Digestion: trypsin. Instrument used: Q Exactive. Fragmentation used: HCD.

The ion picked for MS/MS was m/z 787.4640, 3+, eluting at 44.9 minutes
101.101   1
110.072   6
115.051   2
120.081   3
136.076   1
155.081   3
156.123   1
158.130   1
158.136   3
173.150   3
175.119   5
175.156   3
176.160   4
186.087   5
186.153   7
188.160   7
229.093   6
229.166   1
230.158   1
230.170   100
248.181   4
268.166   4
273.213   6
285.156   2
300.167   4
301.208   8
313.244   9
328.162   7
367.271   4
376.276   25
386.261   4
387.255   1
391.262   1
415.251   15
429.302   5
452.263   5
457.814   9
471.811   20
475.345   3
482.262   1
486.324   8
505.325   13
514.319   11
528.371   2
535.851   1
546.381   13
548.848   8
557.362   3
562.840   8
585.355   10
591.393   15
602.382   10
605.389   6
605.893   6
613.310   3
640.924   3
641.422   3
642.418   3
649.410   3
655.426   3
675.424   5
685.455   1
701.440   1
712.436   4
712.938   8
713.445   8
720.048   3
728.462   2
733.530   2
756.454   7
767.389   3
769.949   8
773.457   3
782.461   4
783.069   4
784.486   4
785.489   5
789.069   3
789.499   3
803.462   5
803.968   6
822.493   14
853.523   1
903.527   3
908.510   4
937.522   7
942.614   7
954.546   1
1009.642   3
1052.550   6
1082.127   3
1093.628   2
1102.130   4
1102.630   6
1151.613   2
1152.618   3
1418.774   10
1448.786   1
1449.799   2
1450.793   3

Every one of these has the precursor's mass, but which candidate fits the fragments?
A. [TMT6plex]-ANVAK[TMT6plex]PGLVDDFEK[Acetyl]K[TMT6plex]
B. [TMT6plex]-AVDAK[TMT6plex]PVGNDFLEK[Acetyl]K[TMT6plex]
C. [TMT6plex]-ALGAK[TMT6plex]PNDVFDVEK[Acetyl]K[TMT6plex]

Answer: A

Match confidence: 90%
Peak annotations:
120.08 → imm F
230.17 → cleaved tag
268.17 → int. PGL
273.21 → a1
285.16 → int. NVA
301.21 → b1
376.28 → y1
387.26 → a2
415.25 → b2
471.81 → b5++
482.26 → int. PGLVD
486.32 → a3
514.32 → b3
528.37 → y2-H2O
546.38 → y2
548.85 → b7++
557.36 → a4
585.36 → b4
605.39 → b8++
605.89 → b8++ isotope
642.42 → int. NVAK[TMT6plex]
675.42 → y3
712.44 → b10++
769.95 → b11++
822.49 → y4
937.52 → y5
942.61 → b5
1052.55 → y6
1151.61 → y7
1152.62 → y7 isotope
1418.77 → y10